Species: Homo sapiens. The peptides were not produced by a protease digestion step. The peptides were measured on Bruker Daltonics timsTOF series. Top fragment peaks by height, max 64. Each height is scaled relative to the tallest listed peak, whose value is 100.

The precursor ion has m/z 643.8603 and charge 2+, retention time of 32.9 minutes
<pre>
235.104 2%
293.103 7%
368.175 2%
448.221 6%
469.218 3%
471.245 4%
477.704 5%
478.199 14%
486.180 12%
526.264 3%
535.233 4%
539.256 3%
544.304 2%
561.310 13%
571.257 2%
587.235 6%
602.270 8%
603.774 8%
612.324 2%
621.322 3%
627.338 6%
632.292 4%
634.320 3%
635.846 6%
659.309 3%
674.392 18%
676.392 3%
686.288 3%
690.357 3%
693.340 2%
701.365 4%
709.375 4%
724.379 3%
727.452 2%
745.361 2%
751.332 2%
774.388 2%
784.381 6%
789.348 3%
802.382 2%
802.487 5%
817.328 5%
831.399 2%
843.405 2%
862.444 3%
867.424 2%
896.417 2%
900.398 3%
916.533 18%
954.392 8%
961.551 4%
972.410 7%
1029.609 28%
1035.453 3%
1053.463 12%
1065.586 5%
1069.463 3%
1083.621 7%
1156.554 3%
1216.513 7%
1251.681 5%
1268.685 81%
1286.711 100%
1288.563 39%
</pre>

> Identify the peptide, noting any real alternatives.
QELNKILRSW
Estimated probability: 0.99

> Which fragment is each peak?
{"448.221": "y3", "561.310": "y4", "674.392": "y5", "802.487": "y6", "916.533": "y7", "1029.609": "y8", "709.375": "b6-NH3", "1065.586": "b9-NH3", "1286.711": "precursor"}

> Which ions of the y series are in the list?
y3, y4, y5, y6, y7 and y8.